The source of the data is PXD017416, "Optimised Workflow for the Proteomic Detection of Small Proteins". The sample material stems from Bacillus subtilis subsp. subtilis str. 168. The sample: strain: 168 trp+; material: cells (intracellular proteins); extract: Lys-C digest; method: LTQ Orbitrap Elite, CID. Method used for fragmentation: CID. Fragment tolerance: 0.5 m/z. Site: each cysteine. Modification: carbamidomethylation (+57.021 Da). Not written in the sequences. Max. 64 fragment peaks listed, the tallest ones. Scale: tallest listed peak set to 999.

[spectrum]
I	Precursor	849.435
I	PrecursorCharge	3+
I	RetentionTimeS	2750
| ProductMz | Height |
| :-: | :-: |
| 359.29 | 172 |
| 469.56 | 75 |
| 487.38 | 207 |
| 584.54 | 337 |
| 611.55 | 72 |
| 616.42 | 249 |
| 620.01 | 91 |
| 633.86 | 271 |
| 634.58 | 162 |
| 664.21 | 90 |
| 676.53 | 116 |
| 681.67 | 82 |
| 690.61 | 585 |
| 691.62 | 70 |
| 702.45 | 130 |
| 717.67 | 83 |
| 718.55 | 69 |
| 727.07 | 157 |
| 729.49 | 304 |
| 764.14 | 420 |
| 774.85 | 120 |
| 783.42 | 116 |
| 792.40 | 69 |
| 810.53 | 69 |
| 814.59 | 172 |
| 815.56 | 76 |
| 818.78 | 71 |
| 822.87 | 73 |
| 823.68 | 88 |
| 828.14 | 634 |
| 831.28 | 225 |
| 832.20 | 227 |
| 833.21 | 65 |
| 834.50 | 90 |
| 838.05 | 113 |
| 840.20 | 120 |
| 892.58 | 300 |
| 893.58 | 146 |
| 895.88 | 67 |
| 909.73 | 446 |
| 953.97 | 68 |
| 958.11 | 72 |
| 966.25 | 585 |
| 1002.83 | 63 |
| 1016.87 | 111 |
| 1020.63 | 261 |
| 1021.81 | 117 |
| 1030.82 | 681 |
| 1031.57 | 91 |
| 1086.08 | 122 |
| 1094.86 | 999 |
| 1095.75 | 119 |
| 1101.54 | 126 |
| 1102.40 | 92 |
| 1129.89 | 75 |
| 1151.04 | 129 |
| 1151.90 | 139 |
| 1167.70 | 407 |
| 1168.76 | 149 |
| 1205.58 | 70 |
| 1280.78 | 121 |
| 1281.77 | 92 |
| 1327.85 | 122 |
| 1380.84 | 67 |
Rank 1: HFRGIAQQGGDVIFQYLEQPRS
Chance of being right: 99%
Other candidates: nothing close
Modified residues: none
Calculated monoisotopic mass: 2545.2826 Da
Bonds covered: 11 of 21
Measured neutral mass: 2545.283 Da
Order taken from the database: H1-I5, A6-Q7, Q8-D11, I13-F14, P20-R21
Annotation:
y3	359.29
y4	487.38
y5	616.42
y6	729.49
y7	892.58
y8	1020.63
y10	1280.78
b5	611.55
b7	810.53
b11++	584.54
b12++	633.86
b14++	764.14
b15++	828.14
b16++	909.73
b17++	966.25
b18++	1030.82
b19++	1094.86
b21+++	814.59
y11++ or b13++	690.61
y9 or b11	1167.70
y7 iso1	893.58
y8 iso1	1021.81
y10 iso1	1281.77